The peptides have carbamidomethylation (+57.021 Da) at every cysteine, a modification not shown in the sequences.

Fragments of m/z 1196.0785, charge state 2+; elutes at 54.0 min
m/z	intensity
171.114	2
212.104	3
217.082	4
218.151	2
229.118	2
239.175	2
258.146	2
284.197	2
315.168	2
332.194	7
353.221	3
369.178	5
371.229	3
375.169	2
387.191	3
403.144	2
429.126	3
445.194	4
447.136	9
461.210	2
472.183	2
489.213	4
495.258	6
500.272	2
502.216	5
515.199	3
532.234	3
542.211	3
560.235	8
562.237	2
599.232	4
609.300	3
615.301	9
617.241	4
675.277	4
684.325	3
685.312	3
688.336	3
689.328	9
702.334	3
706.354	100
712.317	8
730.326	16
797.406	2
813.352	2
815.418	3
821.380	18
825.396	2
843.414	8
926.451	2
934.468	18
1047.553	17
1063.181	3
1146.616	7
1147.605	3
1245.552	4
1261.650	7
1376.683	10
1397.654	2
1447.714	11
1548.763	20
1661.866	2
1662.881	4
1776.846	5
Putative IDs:
1. IGLSEDDITADDVILDPNYNAK (confidence 99%)
Modifications: none | Precursor mass error: -2.7 ppm | Bond coverage: 19 of 21 | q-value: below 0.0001 | Source protein: Tryptophan synthase beta chain-like PALP domain-containing protein (FUG_LOCUS89292, A0A4U9ET76) | Residues: 258-279 | Organism: Gibberella zeae | Observed mass: 2390.142 Da | Stretches of unproven order: I1-G2, A21-K22
Ions assigned:
ion	m/z
y2 +AK	218.15
y3 +N	332.19
y4 +Y	495.26
y5 +N	609.30
y6 +P	706.35
y7 +D	821.38
y8 +L	934.47
y9 +I	1047.55
y10 +V	1146.62
y11 +D	1261.65
y12 +D	1376.68
y13 +A	1447.71
y14 +T	1548.76
b2 +IG	171.11
b3 +L	284.20
b4 +S	371.23
b5 +E	500.27
b6 +D	615.30
b7 +D	730.33
b8 +I	843.41
b12	1245.55
y3-17	315.17
y6-17	689.33
b4-18	353.22
b7-18	712.32
b8-18	825.40
b9-18	926.45
a7	702.33
a8	815.42
int(PN)	212.10
int(SE)	217.08
int(DI)	229.12
int(GLS)	258.15
int(PNY)	375.17
int(GLSE)	387.19
int(TADD)	403.14
int(LSED)	445.19
int(SEDD)	447.14
int(PNYN)	489.21

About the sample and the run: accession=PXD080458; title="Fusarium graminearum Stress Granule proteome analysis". Species sampled: Fusarium graminearum. Sample conditions: extract: stress granule-enriched fraction. Digested with trypsin. Spectra from Q Exactive.